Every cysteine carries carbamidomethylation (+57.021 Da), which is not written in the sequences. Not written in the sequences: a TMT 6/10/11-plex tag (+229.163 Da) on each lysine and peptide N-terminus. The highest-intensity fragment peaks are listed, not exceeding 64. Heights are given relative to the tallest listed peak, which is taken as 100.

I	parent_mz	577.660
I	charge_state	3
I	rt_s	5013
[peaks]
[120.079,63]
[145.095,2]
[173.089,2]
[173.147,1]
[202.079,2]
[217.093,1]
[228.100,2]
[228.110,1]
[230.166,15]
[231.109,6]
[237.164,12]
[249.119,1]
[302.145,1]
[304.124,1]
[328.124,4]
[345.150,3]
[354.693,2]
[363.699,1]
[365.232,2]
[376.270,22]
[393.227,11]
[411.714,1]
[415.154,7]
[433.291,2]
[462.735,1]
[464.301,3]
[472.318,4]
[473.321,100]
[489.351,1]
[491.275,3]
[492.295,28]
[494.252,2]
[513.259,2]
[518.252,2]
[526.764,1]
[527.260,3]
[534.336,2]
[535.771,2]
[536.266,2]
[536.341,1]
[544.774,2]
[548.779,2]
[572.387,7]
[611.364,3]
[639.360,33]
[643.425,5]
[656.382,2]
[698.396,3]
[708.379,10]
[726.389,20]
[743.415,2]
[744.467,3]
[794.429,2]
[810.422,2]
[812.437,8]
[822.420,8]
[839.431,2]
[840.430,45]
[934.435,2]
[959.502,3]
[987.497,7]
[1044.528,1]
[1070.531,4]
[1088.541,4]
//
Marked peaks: {"120.079": "imm F", "145.095": "TA-28 internal", "173.089": "TA internal", "202.079": "SN internal", "230.166": "tag ion", "231.109": "FT-18 internal", "237.164": "y2^2+", "249.119": "FT internal", "365.232": "a1", "376.270": "y1", "393.227": "b1", "464.301": "a2", "473.321": "y2", "492.295": "b2", "572.387": "y3", "611.364": "a3", "639.360": "b3", "643.425": "y4", "698.396": "a4", "708.379": "b4-18", "726.389": "b4", "744.467": "y5", "812.437": "a5", "822.420": "b5-18", "840.430": "b5", "959.502": "a6", "987.497": "b6", "1070.531": "b7-18", "1088.541": "b7"}
Call: YVFSNFTAVPK (confidence 99%)
PTMs: only the fixed ones; Formula: C78[13C]8H129N15[15N]2O20; Intensity explained: 86%; Bonds covered: 10 of 10; Protein match: Tuberin (Tsc2, Q61037); Position in protein: 1033-1043; Taxon: Mus musculus; Observed mass: 1729.958 Da

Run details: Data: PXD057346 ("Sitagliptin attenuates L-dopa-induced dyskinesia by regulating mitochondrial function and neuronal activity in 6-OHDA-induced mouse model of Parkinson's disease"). Species of origin: Mus musculus. Experimental condition: run type: fraction series; material: striatum; mixed conditions: vehicle + L-dopa and sitagliptin + L-dopa; fraction: fraction 05. The proteins had been digested by trypsin. Spectra were acquired by HCD fragmentation; the instrument was Orbitrap Exploris 240.